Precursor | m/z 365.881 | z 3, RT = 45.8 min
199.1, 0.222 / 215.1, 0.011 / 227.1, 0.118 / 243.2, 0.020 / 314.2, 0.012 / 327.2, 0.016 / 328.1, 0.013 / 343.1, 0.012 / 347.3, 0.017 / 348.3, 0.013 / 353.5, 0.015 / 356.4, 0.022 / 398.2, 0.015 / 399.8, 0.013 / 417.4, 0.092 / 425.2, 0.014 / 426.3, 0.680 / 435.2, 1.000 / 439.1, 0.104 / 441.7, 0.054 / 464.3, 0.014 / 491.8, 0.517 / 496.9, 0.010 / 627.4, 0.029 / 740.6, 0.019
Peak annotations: a2 199.1, b2 227.1, b3 356.4, y7-H2O^2+ 426.3, y7^2+ 435.2, y8^2+ 491.8, y5 627.4
Shortlist:
  IIEIYHATK[Label:13C(6)15N(2)] | confident
Mods: a heavy SILAC label on K9 | Molecular formula: C45[13C]6H82N10[15N]2O14 | Theoretical neutral mass: 1094.6215 Da | Protein's organism: Staphylococcus aureus

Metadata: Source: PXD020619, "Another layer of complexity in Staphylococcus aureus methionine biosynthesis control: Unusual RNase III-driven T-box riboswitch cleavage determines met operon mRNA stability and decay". The sample was obtained from Staphylococcus aureus subsp. aureus str. Newman. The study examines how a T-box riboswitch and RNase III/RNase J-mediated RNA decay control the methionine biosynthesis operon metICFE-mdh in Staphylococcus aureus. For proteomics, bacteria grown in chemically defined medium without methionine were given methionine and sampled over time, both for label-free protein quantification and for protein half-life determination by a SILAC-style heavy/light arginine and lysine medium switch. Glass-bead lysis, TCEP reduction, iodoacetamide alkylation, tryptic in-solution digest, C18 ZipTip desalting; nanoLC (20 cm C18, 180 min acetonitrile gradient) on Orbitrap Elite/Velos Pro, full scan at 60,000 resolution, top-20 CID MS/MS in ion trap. Cleavage enzyme: trypsin. Peptide fragmentation: CID. Fragment masses are of low resolution, good to about 0.5 m/z.